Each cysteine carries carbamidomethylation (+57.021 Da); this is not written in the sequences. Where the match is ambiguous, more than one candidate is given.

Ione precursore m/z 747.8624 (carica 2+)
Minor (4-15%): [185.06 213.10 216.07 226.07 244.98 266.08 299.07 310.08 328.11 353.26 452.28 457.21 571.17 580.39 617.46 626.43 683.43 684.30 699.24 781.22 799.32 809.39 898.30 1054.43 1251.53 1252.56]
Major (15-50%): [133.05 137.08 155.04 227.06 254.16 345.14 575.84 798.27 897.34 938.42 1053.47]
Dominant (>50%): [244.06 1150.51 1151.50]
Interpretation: DQTPDENDQVVVK[+8.0142] 99%
Calculated mass: 1493.7089 Da
Precursor mass error: +0.9 ppm
Share of listed intensity explained: 75%
From protein: Insulin-like growth factor 2 mRNA-binding protein 3 (IGF2BP3, O00425)
Residues: 526-538
Stretches of unproven order: D1-Q2, N7-D8
Interpreted peaks: 137.08 = y1-H2O | 155.04 = y1 | 216.07 = a2 | 226.07 = b2-H2O | 227.06 = b2-NH3 | 244.06 = b2 | 254.16 = y2 | 328.11 = b3-NH3 | 345.14 = b3 | 353.26 = y3 | 452.28 = y4 | 575.84 = y10²⁺ | 580.39 = y5 | 617.46 = y11-H2O²⁺ | 626.43 = y11²⁺ | 809.39 = y7 | 897.34 = b8-H2O | 938.42 = y8 | 1053.47 = y9 | 1054.43 = y9+i | 1150.51 = y10 | 1151.50 = y10+i | 1251.53 = y11 | 1252.56 = y11+i

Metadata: Biological source: Homo sapiens. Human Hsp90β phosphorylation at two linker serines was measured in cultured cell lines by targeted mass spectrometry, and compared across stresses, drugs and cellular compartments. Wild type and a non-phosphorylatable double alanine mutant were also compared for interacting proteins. Instrument for these spectra: Orbitrap Fusion. Fragments were measured at unit resolution, so match them within 0.5 m/z.